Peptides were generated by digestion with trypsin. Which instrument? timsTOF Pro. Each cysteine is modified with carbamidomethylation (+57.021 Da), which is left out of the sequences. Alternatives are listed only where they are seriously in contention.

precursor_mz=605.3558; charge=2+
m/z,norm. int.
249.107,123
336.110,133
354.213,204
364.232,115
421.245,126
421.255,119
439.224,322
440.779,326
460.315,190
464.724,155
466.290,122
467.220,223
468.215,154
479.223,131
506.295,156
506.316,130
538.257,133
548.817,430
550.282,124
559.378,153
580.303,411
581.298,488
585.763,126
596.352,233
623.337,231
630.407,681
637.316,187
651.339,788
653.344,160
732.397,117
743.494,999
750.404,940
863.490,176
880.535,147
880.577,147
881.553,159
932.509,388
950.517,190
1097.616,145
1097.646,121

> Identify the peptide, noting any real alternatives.
ISEHLAVISIK (prob. 99%)

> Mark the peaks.
439.224 -> a4+, 440.779 -> y8++, 460.315 -> y4+, 467.220 -> b4+, 548.817 -> y10++, 559.378 -> y5+, 580.303 -> b5+, 596.352 -> precursor-H2O++, 630.407 -> y6+, 651.339 -> b6+, 732.397 -> b7-H2O+, 743.494 -> y7+, 750.404 -> b7+, 863.490 -> b8+, 932.509 -> b9-H2O+, 950.517 -> b9+

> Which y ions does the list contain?
y4, y5, y6, y7, y8 and y10.

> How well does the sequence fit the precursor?
The m/z calculates to 605.3637, so the error is -13.1 ppm.